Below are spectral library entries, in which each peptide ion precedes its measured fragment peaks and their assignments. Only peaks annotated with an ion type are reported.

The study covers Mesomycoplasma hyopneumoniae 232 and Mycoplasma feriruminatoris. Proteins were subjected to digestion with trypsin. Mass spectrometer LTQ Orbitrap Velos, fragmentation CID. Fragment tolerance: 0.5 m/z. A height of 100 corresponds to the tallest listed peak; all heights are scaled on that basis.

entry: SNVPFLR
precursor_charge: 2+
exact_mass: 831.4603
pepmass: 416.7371
mz: [175.10,202.06,273.13,288.22,301.15,316.23,435.31,532.39,533.29,631.44,632.44]
relInt: [2,31,4,1,28,3,7,100,8,13,2]
ann: ["y1","b2","a3","y2","b3","y5++","y3","y4","y4 isotope","y5","y5 isotope"]
Confidence in the match: very strong